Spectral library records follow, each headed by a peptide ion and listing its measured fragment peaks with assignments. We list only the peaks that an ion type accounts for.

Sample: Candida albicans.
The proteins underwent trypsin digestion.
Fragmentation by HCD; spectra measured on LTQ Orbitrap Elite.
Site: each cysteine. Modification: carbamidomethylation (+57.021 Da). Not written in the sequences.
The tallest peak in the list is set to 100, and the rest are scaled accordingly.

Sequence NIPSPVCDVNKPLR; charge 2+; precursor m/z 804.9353
[1381.735,54][y12] [1284.686,10][y11] [1197.650,26][y10] [1100.604,8][y9]
[1001.526,30][y8] [841.492,11][y7] [726.464,13][y6] [691.371,62][y12^2]
[682.365,5][y12-H2O^2] [642.844,21][y11^2] [627.400,7][y5] [599.328,83][y10^2]
[513.355,5][y4] [501.267,11][y8^2] [385.258,19][y3] [381.218,5][internal PSPV]
[288.204,8][y2] [228.136,25][b2] [200.141,100][a2] [197.130,10][internal PV]
[185.093,21][internal PS] [175.120,22][y1] [169.135,17][internal PV-CO] [167.082,5][internal PS-H2O]
[157.098,16][internal PS-CO]
Posterior probability: 0.99

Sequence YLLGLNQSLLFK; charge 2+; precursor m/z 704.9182
[1132.683,13][y10] [1019.592,17][y9] [849.489,17][y7] [607.388,5][y5]
[407.270,5][y3] [294.182,10][y2] [277.156,29][b2] [261.160,5][internal LF]
[249.161,63][a2] [243.110,5][internal NQ] [233.166,6][internal LF-CO] [228.135,6][internal LN]
[227.177,22][internal LL] [201.124,13][internal SL] [199.182,38][internal LL-CO] [173.130,8][internal SL-CO]
[171.114,11][internal LG] [147.114,19][y1] [143.119,10][internal LG-CO] [136.077,100][imm Y]
[130.087,11][y1-NH3] [129.103,21][y1-H2O] [120.082,44][imm F] [101.072,10][imm Q]
Posterior probability: 0.99

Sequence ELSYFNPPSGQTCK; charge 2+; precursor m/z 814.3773
[1298.585,4][y11] [1135.525,8][y10] [988.459,15][y9] [971.435,4][y9-NH3]
[874.414,100][y8] [777.361,22][y7] [680.306,4][y6] [593.277,6][y5]
[475.221,9][b4-H2O] [437.711,8][y8^2] [330.168,9][b3] [312.157,19][b3-H2O]
[307.146,5][y2] [262.120,7][internal FN] [251.104,12][internal SY] [243.135,11][b2]
[225.124,7][b2-H2O] [223.109,16][internal SY-CO] [215.140,22][a2] [185.093,11][internal PS]
[157.098,12][internal PS-CO] [147.114,24][y1] [136.076,43][imm Y] [130.087,12][y1-NH3]
[129.103,18][y1-H2O] [120.082,34][imm F] [102.056,4][a1] [101.072,4][imm Q]
Posterior probability: 0.99

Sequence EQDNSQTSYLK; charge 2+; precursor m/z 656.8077
[1055.506,15][y9] [826.438,13][y7] [611.345,17][y5] [510.299,15][y4]
[260.198,20][y2] [240.099,34][b2-H2O] [147.114,84][y1] [136.076,82][imm Y]
[130.087,44][y1-NH3] [129.103,100][y1-H2O] [102.056,21][a1]
Posterior probability: 0.99

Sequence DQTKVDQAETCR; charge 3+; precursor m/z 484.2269
[978.436,30][y8] [879.371,35][y7] [764.340,12][y6] [747.314,28][y6-NH3]
[687.330,15][b6] [636.282,72][y5] [604.294,16][y10^2] [572.307,17][b5]
[565.245,98][y4] [555.283,11][b5-NH3] [554.292,10][b5-H2O] [547.234,35][y4-H2O]
[436.200,100][y3] [419.174,12][y3-NH3] [335.152,30][y2] [329.220,10][internal TKV]
[318.123,16][y2-NH3] [244.095,45][b2] [230.152,31][internal TK] [227.068,22][b2-NH3]
[226.083,12][b2-H2O] [216.099,11][a2] [215.104,10][internal VD] [212.140,14][internal TK-H2O]
[175.120,78][y1] [158.093,15][y1-NH3] [133.045,20][imm C(cam)] [112.088,12][imm R-NH3]
[102.056,38][imm E] [101.072,27][imm Q]
Posterior probability: 0.99

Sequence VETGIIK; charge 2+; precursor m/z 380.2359
[660.397,41][y6] [642.387,18][y6-H2O] [531.353,55][y5] [430.305,14][y4]
[401.207,16][internal ETGI] [288.121,16][internal ETG] [272.161,46][internal TGI] [270.109,8][internal ETG-H2O]
[260.198,59][y2] [242.188,8][y2-H2O] [229.120,35][b2] [201.125,100][a2]
[147.114,56][y1] [130.087,25][y1-NH3] [129.103,47][y1-H2O] [102.056,23][imm E]
Posterior probability: 0.98